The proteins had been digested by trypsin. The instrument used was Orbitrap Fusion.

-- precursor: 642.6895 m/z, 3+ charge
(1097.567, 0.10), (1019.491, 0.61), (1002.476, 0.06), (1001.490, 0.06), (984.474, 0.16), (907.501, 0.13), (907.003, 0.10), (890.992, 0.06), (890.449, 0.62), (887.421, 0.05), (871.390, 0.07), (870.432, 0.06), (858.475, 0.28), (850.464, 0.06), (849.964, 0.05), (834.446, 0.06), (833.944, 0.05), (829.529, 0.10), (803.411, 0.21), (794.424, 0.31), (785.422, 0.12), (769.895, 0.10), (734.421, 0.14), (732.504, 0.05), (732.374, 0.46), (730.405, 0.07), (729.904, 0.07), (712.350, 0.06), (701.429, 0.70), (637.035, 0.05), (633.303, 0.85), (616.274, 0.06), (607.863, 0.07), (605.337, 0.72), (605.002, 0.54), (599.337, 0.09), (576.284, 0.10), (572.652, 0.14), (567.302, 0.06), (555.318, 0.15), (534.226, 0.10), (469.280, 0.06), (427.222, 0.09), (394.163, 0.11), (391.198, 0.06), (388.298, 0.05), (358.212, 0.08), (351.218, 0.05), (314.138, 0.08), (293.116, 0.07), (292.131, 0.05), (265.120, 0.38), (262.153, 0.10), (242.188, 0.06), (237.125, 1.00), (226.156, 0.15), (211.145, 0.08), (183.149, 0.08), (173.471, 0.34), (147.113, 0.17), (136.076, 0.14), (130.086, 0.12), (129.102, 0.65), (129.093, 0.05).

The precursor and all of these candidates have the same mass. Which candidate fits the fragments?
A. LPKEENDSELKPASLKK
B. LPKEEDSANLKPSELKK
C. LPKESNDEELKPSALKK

Answer B: LPKEEDSANLKPSELKK. A count of matched b and y ions gives 8 for A, 16 for B and 9 for C.

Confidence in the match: 0.99
Peaks accounted for:
y16³⁺ isotope 605.337
y6 701.429
y1-H2O 129.102
y16³⁺ 605.002
y14²⁺ 794.424
y15²⁺ 858.475
y1 147.113
b9 984.474
internal-PSELK 555.318
y15³⁺ 572.652
y16²⁺ isotope 907.501
y1-NH3 130.086
y14-H2O²⁺ 785.422
b10 1097.567
b14²⁺ 769.895
y7 829.529
y16²⁺ 907.003
internal-PSEL 427.222
internal-PSE 314.138
b2 211.145
a2 183.149
y13²⁺ isotope 730.405
y11²⁺ 607.863
y13²⁺ 729.904
y15-NH3²⁺ isotope 850.464
b6 712.350
b7-H2O²⁺ 391.198
b8 870.432
y3 388.298
y6²⁺ 351.218
y15-NH3²⁺ 849.964